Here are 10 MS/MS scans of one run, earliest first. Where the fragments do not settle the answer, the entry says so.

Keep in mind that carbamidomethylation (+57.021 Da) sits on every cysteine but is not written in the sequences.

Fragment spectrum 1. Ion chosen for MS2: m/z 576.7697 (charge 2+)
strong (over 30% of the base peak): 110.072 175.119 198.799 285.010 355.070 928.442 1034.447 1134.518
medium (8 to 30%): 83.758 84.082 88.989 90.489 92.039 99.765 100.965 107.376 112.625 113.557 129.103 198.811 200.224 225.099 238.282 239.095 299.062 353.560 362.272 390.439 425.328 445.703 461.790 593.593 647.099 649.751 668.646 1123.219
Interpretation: SHSNLNGMHR
Certainty: 0.30
Observed mass: 1151.525 Da
Fragment matches:
175.119 y(1)
928.442 y(8)
225.099 b(2)
110.072 immonium H

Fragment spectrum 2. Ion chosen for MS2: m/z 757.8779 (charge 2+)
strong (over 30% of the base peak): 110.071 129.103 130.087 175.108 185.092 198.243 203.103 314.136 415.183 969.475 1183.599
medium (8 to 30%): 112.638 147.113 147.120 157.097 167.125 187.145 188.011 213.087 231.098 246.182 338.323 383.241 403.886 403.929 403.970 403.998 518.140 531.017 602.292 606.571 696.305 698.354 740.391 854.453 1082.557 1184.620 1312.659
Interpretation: TTERNKTSSSEFK
Certainty: 0.75
Observed mass: 1513.741 Da
Fragment matches:
147.113 y(1)
1183.599 y(10)
1312.659 y(11)
203.103 b(2)
602.292 b(5)
129.103 y(1)-H2O
130.087 y(1)-NH3
698.354 y(12)-H2O^2
185.092 b(2)-H2O
314.136 b(3)-H2O
175.108 a(2)

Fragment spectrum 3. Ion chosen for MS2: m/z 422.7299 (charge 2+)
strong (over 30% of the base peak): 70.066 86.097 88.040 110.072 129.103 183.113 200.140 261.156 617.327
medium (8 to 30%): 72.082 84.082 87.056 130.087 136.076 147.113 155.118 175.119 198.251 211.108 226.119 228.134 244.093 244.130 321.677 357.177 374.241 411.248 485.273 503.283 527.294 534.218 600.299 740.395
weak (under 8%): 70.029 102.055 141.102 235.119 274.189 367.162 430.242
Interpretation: NLNEINK
Certainty: 0.90
Precursor error: +0.3 ppm; Bond coverage: 5 of 6; Observed mass: 843.445 Da; Order not fixed by the main ion series: N1-L2
Fragment matches:
147.113 y(1)
261.156 y(2)
374.241 y(3)
503.283 y(4)
617.327 y(5)
228.134 b(2)
129.103 y(1)-H2O
130.087 y(1)-NH3
244.130 y(2)-NH3
485.273 y(4)-H2O
600.299 y(5)-NH3
211.108 b(2)-NH3
87.056 a(1)
200.140 a(2)
244.093 internal NE
357.177 internal LNE
84.082 immonium K-NH3
86.097 immonium L/I
102.055 immonium E

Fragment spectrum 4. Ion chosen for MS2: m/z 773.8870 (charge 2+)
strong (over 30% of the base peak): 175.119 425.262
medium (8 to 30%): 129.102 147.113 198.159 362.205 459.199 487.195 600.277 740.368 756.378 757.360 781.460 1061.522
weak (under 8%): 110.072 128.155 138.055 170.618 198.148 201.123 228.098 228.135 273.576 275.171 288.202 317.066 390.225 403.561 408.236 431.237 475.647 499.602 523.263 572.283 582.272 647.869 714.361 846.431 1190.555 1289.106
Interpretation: no confident match
Observed mass: 1545.759 Da

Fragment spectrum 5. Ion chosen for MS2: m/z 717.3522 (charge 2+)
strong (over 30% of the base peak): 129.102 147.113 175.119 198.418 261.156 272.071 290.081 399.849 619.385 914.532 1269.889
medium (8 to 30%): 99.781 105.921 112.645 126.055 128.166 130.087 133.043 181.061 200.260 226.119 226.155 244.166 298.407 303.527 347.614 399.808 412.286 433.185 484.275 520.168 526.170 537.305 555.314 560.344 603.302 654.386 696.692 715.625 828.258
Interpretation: (+42.01)-SCETPKEVTVNK
Certainty: 0.85
Precursor error: +2.1 ppm; Bond coverage: 5 of 11; Observed mass: 1432.690 Da; Order not fixed by the main ion series: S1-C2, E3-T4, P5-E7, V8-V10
Fragment matches:
147.113 y(1)
261.156 y(2)
560.344 y(5)
914.532 y(8)
290.081 b(2)
520.168 b(4)
129.102 y(1)-H2O
130.087 y(1)-NH3
272.071 b(2)-H2O
555.314 internal PKEVT
654.386 internal PKEVTV
133.043 immonium C(cam)

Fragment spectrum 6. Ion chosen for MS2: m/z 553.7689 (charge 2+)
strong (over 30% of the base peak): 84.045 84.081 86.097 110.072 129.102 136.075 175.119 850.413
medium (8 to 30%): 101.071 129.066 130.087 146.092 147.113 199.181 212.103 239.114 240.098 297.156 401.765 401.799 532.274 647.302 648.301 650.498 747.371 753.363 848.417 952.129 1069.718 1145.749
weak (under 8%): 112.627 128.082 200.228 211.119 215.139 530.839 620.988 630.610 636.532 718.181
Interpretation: QQPAQMEFK
Certainty: 0.90
Precursor error: +0.6 ppm; Bond coverage: 3 of 8; Observed mass: 1105.523 Da; Order not fixed by the main ion series: A4-F8
Fragment matches:
147.113 y(1)
753.363 y(6)
850.413 y(7)
129.102 y(1)-H2O
130.087 y(1)-NH3
239.114 b(2)-H2O
240.098 b(2)-NH3
101.071 a(1)
84.045 immonium E-H2O
84.081 immonium K-NH3

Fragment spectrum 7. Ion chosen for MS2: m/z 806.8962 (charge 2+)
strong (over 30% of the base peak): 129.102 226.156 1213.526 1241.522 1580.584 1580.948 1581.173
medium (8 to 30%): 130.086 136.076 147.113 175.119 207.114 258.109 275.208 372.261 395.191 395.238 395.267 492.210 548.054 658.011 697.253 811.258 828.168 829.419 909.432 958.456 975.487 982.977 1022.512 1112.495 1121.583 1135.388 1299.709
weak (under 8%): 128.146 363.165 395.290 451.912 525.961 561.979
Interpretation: no confident match
Observed mass: 1611.778 Da

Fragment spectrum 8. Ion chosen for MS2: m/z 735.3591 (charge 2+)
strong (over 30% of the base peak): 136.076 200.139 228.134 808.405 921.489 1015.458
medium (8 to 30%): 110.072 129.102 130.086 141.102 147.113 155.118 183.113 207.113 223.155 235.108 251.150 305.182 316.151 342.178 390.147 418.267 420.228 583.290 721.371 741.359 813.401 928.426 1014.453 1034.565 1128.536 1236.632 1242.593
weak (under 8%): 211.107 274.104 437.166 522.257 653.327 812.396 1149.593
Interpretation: NINLSDAGTYCIK at M+1
Certainty: 0.90
Bond coverage: 8 of 12; Observed mass: 1468.704 Da (M+1 peak); Order not fixed by the main ion series: N1-I2, S5-D6, G8-T9, C11-I12
Fragment matches:
147.113 y(1)
420.228 y(3)
583.290 y(4)
741.359 y(6)
812.396 y(7)
1014.453 y(9)
228.134 b(2)
342.178 b(3)
129.102 y(1)-H2O
130.086 y(1)-NH3
211.107 b(2)-NH3
200.139 a(2)
274.104 internal SDA
316.151 internal LSD
136.076 immonium Y
813.401 y(7)+i
1015.458 y(9)+i

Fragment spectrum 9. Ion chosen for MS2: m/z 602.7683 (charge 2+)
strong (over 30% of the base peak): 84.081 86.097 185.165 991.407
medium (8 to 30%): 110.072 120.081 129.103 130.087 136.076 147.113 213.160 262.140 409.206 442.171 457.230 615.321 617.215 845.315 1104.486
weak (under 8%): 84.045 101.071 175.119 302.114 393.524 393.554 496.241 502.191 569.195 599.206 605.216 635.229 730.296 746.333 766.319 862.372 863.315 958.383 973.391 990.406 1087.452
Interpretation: no confident match
Observed mass: 1203.522 Da

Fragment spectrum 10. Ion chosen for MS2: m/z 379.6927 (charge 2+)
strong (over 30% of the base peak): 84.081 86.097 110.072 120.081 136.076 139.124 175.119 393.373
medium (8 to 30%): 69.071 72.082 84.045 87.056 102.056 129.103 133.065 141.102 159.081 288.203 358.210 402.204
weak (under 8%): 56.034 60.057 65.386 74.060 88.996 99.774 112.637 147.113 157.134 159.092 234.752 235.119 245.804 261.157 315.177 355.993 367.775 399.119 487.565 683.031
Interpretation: no peptide assigned
Observed mass: 757.371 Da

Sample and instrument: The sample material stems from Schistosoma mansoni. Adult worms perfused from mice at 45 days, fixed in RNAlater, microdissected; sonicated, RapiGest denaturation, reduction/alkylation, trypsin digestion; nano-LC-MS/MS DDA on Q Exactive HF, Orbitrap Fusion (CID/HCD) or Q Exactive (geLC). Sample details: material: esophageal fragment; time: adult, 45 days after mouse infection. Protease used: trypsin.